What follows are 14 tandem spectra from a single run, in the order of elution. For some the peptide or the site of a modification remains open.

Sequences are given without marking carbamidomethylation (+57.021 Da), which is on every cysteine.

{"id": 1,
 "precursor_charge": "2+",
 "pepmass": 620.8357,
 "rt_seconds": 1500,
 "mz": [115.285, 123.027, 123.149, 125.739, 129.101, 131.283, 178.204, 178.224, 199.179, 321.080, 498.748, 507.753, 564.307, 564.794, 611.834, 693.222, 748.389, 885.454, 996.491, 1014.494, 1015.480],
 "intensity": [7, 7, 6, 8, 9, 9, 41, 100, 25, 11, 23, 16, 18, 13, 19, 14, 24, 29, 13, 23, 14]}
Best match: LLEHSK[GG]GAGSK
Match probability: 85%
Lower-ranked matches: something unlisted (prob. 15%)
Explained intensity: 42%; Residues the ladder does not order: S5-K11
Peak labels:
| m/z | ion |
|---|---|
| 129.101 | y1-H2O |
| 199.179 | a2 |
| 498.748 | y9-H2O 2+ |
| 507.753 | y9 2+ |
| 611.834 | prec-H2O 2+ |
| 748.389 | y7 |
| 885.454 | y8 |
| 996.491 | y9-H2O |
| 1014.494 | y9 |

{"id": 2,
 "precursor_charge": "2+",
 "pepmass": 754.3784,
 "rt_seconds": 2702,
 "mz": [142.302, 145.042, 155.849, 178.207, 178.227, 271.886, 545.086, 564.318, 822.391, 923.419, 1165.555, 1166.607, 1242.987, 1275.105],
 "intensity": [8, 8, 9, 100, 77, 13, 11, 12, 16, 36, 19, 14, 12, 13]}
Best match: SALAK[GG]TFQDEQR
Match probability: 60%
Lower-ranked matches: something unlisted (prob. 40%)
Peak labels:
| m/z | ion |
|---|---|
| 923.419 | y7 |
| 1165.555 | y8 |

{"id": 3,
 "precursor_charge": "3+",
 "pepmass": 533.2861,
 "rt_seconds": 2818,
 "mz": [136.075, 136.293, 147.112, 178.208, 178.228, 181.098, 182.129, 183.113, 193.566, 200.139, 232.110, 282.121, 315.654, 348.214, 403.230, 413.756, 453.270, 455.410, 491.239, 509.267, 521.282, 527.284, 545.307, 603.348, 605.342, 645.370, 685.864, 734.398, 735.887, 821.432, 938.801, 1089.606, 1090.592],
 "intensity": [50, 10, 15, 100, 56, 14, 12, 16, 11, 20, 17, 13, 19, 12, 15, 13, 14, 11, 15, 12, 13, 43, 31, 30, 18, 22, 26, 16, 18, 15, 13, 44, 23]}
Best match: QVGSHPSFLK[GG]EVR
Match probability: 90%
Explained intensity: 32%; Residues the ladder does not order: Q1-V2, G3-H5, P6-S7, F8-L9, E11-R13
Peak labels:
| m/z | ion |
|---|---|
| 200.139 | a2 |
| 282.121 | internal GSH |
| 403.230 | y3 |
| 453.270 | y6 2+ |
| 491.239 | b5-H2O |
| 527.284 | prec-H2O 3+ |
| 545.307 | y8 2+ |
| 645.370 | y4 |
| 685.864 | y11 2+ |
| 1089.606 | y8 |

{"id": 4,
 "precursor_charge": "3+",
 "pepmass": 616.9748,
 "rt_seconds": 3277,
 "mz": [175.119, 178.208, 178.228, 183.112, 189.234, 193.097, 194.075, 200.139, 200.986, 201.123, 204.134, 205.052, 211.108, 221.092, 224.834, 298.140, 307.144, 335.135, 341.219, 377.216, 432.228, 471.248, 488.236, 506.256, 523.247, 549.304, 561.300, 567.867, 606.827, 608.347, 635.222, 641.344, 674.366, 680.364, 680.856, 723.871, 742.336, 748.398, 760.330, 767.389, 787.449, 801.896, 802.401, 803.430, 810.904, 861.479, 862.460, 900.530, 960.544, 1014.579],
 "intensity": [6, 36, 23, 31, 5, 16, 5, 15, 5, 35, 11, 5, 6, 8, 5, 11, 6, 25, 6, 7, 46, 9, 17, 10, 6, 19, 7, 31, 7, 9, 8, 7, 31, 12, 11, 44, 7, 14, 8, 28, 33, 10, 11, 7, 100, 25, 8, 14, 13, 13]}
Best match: EVSSSFDHVIK[GG]ETTR
Match probability: 99%
Explained intensity: 43%; Residues the ladder does not order: E1-V2
Peak labels:
| m/z | ion |
|---|---|
| 175.119 | y1 |
| 201.123 | a2 |
| 211.108 | b2-H2O |
| 298.140 | b3-H2O |
| 377.216 | y3 |
| 506.256 | y4 |
| 549.304 | y8 2+ |
| 606.827 | y9 2+ |
| 680.364 | y10 2+ |
| 723.871 | y11 2+ |
| 748.398 | y5 |
| 767.389 | y12 2+ |
| 801.896 | y13-H2O 2+ |
| 802.401 | y13-NH3 2+ |
| 810.904 | y13 2+ |
| 861.479 | y6 |
| 960.544 | y7 |

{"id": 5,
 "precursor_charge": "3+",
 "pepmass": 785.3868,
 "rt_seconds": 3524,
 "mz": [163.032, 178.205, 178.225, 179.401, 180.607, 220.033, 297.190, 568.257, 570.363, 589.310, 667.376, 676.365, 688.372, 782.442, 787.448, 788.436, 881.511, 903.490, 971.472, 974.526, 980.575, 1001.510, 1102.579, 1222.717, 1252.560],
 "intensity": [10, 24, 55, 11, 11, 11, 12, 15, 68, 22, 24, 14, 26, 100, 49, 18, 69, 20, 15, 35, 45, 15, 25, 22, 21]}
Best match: KDTEAGETFSSVQANLSK[GG]AEK
Match probability: 80%
Lower-ranked matches: KDTEAGETFSSVQANLSKAEK[GG] (prob. 10%)
Peak labels (top candidate):
| m/z | ion |
|---|---|
| 568.257 | b11-H2O 2+ |
| 676.365 | y5 |
| 688.372 | y12 2+ |
| 903.490 | y7 |
| 974.526 | y8 |
| 1102.579 | y9 |
| 1252.560 | b12 |

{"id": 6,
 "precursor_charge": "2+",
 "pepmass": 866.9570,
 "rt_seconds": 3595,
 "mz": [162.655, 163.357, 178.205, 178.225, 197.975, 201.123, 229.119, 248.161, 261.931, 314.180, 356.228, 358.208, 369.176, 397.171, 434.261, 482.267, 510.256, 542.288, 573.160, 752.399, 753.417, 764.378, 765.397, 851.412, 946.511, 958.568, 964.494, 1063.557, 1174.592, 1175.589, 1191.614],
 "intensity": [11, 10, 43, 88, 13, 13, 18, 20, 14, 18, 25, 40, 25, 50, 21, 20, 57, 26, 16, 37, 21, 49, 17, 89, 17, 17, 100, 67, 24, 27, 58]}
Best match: DLAK[GG]QVLSGSGESVTK
Match probability: 99%
Explained intensity: 54%; Residues the ladder does not order: D1-L2, A3-K4, G9-E12, S13-V14, T15-K16
Peak labels:
| m/z | ion |
|---|---|
| 201.123 | a2 |
| 229.119 | b2 |
| 248.161 | y2 |
| 314.180 | internal AK[GG] |
| 434.261 | y4 |
| 542.288 | b4 |
| 752.399 | b6-NH3 |
| 764.378 | y8 |
| 851.412 | y9 |
| 964.494 | y10 |
| 1063.557 | y11 |
| 1174.592 | y12-NH3 |
| 1175.589 | y12-NH3 iso1 |
| 1191.614 | y12 |

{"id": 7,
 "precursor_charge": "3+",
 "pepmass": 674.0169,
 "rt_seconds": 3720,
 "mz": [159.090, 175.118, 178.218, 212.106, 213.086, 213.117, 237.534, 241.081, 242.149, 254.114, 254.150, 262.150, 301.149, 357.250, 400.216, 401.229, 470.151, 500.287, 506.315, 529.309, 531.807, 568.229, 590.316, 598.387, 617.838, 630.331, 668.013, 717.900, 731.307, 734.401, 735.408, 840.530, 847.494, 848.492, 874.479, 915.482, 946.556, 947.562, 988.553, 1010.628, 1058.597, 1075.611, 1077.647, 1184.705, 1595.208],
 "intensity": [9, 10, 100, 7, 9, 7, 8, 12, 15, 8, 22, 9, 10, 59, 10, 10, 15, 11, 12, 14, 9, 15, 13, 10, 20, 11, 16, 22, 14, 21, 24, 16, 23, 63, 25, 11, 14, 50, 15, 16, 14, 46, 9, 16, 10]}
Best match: QEDGGVYSSSGLK[GG]QIPIK
Match probability: 90%
Explained intensity: 24%; Residues the ladder does not order: Q1-V6, Y7-S8, G11-L12, Q14-I15, P16-K18
Peak labels:
| m/z | ion |
|---|---|
| 241.081 | b2-NH3 |
| 357.250 | y3 |
| 470.151 | b5-NH3 |
| 568.229 | b6-H2O |
| 598.387 | y5 |
| 668.013 | prec-H2O 3+ |
| 717.900 | y12 2+ |
| 731.307 | b7-H2O |
| 840.530 | y6 |
| 1010.628 | y8 |
| 1184.705 | y10 |

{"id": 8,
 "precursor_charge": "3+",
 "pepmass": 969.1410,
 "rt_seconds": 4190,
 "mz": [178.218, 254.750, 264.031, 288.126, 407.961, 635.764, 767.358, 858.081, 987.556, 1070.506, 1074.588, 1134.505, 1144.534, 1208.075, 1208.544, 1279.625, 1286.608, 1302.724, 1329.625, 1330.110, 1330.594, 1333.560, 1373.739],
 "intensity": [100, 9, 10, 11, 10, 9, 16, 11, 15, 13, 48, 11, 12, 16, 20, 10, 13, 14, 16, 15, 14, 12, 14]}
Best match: TEYFAQHEQGAAAGAADISTLDQK[GG]LR
Match probability: 60%
Lower-ranked matches: something unlisted (prob. 40%)
Peak labels:
| m/z | ion |
|---|---|
| 987.556 | y7 |
| 1074.588 | y8 |
| 1134.505 | b9 |
| 1302.724 | y10 |
| 1329.625 | y24-NH3 2+ |
| 1333.560 | b12 |
| 1373.739 | y11 |

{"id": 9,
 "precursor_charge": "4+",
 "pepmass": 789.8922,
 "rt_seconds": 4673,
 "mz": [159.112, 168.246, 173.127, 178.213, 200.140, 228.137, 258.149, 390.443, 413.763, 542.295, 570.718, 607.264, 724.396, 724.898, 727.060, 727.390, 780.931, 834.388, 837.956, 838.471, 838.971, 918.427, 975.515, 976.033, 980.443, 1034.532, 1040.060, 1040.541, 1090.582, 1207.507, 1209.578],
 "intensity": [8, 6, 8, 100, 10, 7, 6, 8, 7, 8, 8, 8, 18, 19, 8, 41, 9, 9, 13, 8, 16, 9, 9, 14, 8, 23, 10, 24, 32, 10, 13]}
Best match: YGEDGLAGESVEFQNLATLKPSNK[GG]AFEK
Match probability: 50%
Lower-ranked matches: YGEDGLAGESVEFQNLATLKPSNKAFEK[GG] (prob. 10%); something unlisted (prob. 40%)
Peak labels (top candidate):
| m/z | ion |
|---|---|
| 258.149 | y2-H2O |
| 724.396 | y12 2+ |
| 724.898 | y12 2+ iso1 |
| 780.931 | y13 2+ |
| 837.956 | y14 2+ |
| 975.515 | y16 2+ |
| 1034.532 | y8 |
| 1040.060 | y17 2+ |
| 1207.507 | b12 |

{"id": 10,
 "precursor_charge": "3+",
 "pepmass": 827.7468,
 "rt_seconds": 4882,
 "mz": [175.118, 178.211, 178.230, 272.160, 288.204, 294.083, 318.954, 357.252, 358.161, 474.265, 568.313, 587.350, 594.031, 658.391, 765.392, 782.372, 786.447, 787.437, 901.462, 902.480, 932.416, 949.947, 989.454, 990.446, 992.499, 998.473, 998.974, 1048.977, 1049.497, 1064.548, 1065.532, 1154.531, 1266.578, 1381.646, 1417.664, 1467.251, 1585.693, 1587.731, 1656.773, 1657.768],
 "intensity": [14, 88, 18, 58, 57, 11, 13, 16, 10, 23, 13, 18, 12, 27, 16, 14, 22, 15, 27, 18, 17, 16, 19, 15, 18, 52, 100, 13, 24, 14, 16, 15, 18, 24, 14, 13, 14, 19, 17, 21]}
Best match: TGLITPK[GG]AGFDSDYDQALADIR
Match probability: 99%
Explained intensity: 60%; Residues the ladder does not order: T1-L3, G9-F10, S12-D13, A19-D20
Peak labels:
| m/z | ion |
|---|---|
| 175.118 | y1 |
| 272.160 | b3 |
| 288.204 | y2 |
| 474.265 | y4 |
| 587.350 | y5 |
| 658.391 | y6 |
| 782.372 | b14-NH3 2+ |
| 786.447 | y7 |
| 901.462 | y8 |
| 949.947 | y16 2+ |
| 989.454 | y17-H2O 2+ |
| 998.473 | y17 2+ |
| 998.974 | y17 2+ iso1 |
| 1048.977 | y18 2+ |
| 1064.548 | y9 |
| 1266.578 | y11 |
| 1381.646 | y12 |
| 1585.693 | y14 |
| 1656.773 | y15 |
| 1657.768 | y15 iso1 |

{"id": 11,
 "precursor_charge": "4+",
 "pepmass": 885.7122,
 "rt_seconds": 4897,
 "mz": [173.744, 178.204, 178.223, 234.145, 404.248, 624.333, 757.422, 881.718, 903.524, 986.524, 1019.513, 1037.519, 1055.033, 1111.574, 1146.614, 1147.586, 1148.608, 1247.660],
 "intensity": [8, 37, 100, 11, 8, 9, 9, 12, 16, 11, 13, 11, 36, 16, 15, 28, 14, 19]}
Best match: VANDNAPEHALRPGFLSTFALATDQGSK[GG]LGLSK
Match probability: 90%
Explained intensity: 46%; Residues the ladder does not order: A2-F19, D24-Q25, G26-L29, G30-L31, S32-K33
Peak labels:
| m/z | ion |
|---|---|
| 234.145 | y2 |
| 404.248 | y4 |
| 624.333 | y11 2+ |
| 903.524 | y8 |
| 1019.513 | b19 2+ |
| 1055.033 | b20 2+ |
| 1111.574 | b21 2+ |
| 1146.614 | y10 |
| 1147.586 | y32 3+ |
| 1247.660 | y11 |

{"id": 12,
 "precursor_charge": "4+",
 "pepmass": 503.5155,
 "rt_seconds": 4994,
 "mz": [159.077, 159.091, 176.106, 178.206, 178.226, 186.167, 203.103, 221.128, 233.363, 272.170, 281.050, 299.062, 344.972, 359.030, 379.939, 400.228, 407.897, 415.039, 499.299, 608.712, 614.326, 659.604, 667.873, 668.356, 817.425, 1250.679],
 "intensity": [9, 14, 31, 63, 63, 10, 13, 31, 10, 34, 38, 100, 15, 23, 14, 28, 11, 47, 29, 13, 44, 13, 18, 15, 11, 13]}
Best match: FTEWLHEVLK[GG]DVQPR
Match probability: 90%
Explained intensity: 28%; Residues the ladder does not order: F1-L5, H6-K10, P14-R15
Peak labels:
| m/z | ion |
|---|---|
| 159.091 | W immonium |
| 221.128 | a2 |
| 272.170 | y2 |
| 400.228 | y3 |
| 499.299 | y4 |
| 614.326 | y5 |
| 667.873 | y10 2+ |

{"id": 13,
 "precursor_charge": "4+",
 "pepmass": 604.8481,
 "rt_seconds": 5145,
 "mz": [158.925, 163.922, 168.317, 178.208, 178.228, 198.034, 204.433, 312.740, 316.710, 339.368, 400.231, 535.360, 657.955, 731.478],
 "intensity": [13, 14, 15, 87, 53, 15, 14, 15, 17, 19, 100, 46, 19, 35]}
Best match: KPPVIPVLQEIFDGK[GG]QIPQR
Match probability: 60%
Lower-ranked matches: something unlisted (prob. 40%)
Peak labels:
| m/z | ion |
|---|---|
| 316.710 | b6 2+ |
| 400.231 | y3 |
| 535.360 | b5 |
| 731.478 | b7 |

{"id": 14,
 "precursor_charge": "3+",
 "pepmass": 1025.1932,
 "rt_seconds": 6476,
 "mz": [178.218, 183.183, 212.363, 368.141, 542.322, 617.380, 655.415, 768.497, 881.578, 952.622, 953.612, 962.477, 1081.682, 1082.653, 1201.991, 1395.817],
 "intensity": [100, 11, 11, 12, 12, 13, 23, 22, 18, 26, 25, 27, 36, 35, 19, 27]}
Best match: K[GG]LGLCEFPDNDQFSNLEALLIQIGPK
Match probability: 90%
Explained intensity: 37%; Residues the ladder does not order: K1-F7, P8-F13, S14-E17, Q22-K26
Peak labels:
| m/z | ion |
|---|---|
| 542.322 | y5 |
| 655.415 | y6 |
| 768.497 | y7 |
| 881.578 | y8 |
| 952.622 | y9 |
| 962.477 | b7 |
| 1395.817 | y13 |

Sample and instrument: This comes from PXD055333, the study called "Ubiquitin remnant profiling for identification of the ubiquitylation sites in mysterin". The sample analysed here came from Homo sapiens. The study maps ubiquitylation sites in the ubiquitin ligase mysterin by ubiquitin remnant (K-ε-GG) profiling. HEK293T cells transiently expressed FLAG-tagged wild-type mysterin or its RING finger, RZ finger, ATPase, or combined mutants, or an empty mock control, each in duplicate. Sample conditions: strain: HEK293T; material: cells; genotype: mysterin RING finger mutant (H4014N) overexpression; extract: K-ε-GG ubiquitin remnant peptide enrichment. The digesting enzyme was trypsin. Spectra were acquired by HCD fragmentation; the instrument was Orbitrap Fusion Lumos.